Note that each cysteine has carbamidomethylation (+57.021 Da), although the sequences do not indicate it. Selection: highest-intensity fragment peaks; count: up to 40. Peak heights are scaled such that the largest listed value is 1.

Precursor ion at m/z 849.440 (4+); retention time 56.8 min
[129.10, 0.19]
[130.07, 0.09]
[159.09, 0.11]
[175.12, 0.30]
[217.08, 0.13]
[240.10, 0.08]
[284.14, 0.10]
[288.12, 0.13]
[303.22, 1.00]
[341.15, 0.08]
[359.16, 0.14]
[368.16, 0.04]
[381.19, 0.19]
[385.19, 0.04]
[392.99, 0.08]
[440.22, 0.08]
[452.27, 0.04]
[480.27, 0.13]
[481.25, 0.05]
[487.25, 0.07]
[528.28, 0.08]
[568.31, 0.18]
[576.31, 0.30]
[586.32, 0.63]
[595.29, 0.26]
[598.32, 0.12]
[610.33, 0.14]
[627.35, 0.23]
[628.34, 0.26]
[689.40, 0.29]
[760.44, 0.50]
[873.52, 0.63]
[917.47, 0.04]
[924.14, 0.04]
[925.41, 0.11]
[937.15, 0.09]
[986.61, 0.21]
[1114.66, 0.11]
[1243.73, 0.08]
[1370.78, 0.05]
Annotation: 175.12: y1 +R, 303.22: y2 +K, 576.31: y5 +SAD, 689.40: y6 +L, 760.44: y7 +A, 873.52: y8 +L, 986.61: y9 +I, 1114.66: y10 +Q, 1370.78: y12 +QQ, 628.34: b6, 440.22: b4-H2O, 610.33: b6-H2O, 217.08: int(SE), 284.14: int(PW), 288.12: int(SEA), 359.16: int(SEAA), 381.19: int(PPW), 385.19: int(QQQ), 480.27: int(VPPW), 595.29: int(PPWVD), 159.09: W immonium
Rank 1: (+42.01)-KSEAAVPPWVDTNDEETIQQQILALSADKR
How sure: high
Lower-ranked matches: n/a
Modifications: acetylation on the N-terminus
Elemental formula: C147H236N40O52
Intensity explained: 69%
Backbone bonds with an ion: 10 of 29
Organism: Homo sapiens
Order taken from the database: K1-V6, P7-I18, S26-D28

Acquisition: Biological source: Homo sapiens. enzyme=trypsin. The experiment used HCD for fragmentation.